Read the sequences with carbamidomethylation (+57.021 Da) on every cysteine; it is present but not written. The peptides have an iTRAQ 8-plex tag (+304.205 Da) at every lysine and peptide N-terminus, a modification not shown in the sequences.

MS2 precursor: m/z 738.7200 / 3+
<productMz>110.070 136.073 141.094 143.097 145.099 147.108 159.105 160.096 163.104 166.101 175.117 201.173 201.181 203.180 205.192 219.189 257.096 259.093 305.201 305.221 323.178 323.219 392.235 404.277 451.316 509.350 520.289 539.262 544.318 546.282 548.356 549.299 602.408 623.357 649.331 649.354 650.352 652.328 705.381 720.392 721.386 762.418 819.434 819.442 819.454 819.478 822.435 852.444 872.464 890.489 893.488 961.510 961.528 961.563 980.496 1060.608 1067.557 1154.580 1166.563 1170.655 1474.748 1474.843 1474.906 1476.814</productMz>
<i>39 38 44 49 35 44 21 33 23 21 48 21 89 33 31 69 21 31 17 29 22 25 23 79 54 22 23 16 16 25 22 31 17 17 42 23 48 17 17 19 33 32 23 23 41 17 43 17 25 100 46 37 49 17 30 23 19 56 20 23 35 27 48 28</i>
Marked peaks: 175.12 [y1] | 549.30 [y5] | 650.35 [y6] | 721.39 [y7] | 822.44 [y8] | 980.50 [y10] | 1154.58 [y12] | 649.35 [b3] | 762.42 [b4] | 819.45 [b5] | 890.49 [b6] | 961.53 [b7] | 1060.61 [b8] | 872.46 [b6-H2O]
Call: SQEIGAAVSSSATATTSSVR
Confidence in the match: confident, 99%
Alternatives: nothing close
Elemental formula: C83[13C]7H156N27[15N]O36
Mass error: -2.7 ppm
Cleavages seen: 12 of 19
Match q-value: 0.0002
Observed mass: 2213.138 Da

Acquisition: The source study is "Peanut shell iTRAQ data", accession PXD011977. Species: Arachis hypogaea. Recorded for this sample: run type: fraction series; material: shell; extract: high-pH reversed-phase peptide fraction; itraq channels: mixed treatment conditions. enzyme=trypsin. Mass spectrometer used: TripleTOF 5600.